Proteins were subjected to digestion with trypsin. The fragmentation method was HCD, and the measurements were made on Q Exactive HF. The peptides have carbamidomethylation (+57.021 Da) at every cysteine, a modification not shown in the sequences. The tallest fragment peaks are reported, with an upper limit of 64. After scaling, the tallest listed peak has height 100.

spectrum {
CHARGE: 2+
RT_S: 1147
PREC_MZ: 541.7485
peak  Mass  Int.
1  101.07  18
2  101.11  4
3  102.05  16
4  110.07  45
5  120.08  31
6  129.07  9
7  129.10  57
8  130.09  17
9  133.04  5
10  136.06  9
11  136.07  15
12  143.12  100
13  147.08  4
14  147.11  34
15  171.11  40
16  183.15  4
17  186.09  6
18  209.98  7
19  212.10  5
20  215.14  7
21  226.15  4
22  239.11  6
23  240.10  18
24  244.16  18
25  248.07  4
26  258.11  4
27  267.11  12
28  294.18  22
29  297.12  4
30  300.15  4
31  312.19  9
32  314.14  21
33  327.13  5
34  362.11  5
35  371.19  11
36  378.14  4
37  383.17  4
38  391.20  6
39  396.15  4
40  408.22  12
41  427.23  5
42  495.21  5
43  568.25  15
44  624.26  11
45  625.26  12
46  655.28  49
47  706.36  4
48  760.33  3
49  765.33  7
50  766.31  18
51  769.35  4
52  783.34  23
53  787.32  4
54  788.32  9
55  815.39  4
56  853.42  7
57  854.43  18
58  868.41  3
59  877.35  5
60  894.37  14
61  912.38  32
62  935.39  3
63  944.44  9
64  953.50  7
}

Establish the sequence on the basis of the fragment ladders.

A precursor at m/z 541.7485 with charge 2+ means a neutral mass of 1081.482 Da.

y series, C-terminal residue first, counted from water plus a proton (19.018):
y1 147.11: +128.09 = K
y2 294.18: +147.07 = F
y3 408.22: +114.04 = N
y4 568.25: +160.03 = C(+57.02)
y5 655.28: +87.03 = S
y6 783.34: +128.06 = Q
y7 912.38: +129.04 = E
Spacing between the final y ion and MH+: 170.11 = a gap, perhaps A + V, or G + L/I

In the b series, reading runs from the N-terminus and begins at a proton (1.007):
b2 171.11: +170.10 = a gap, perhaps A + V, or G + L/I
b3 300.15: +129.04 = E

These steps get as far as {170.10}EQSCNFK, leaving the gaps open.

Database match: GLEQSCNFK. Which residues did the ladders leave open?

Gap 170.10 -> GL (170.106)
Its calculated mass is 1081.486 Da, and the precursor gives 1081.482.

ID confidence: 99%
Marked peaks: 101.07 is imm(Q) | 101.11 is imm(K) | 102.05 is imm(E) | 120.08 is imm(F) | 129.10 is y(1)-H2O | 130.09 is y(1)-NH3 | 133.04 is imm(C(cam)) | 143.12 is a(2) | 147.11 is y(1) | 171.11 is b(2) | 240.10 is int. EQ-H2O | 248.07 is int. SC | 258.11 is int. EQ | 294.18 is y(2) | 300.15 is b(3) | 362.11 is int. SCN | 371.19 is int. LEQ | 383.17 is y(6)-H2O(2+) | 391.20 is y(3)-NH3 | 408.22 is y(3) | 568.25 is y(4) | 655.28 is y(5) | 765.33 is y(6)-H2O | 766.31 is y(6)-NH3 | 783.34 is y(6) | 894.37 is y(7)-H2O | 912.38 is y(7)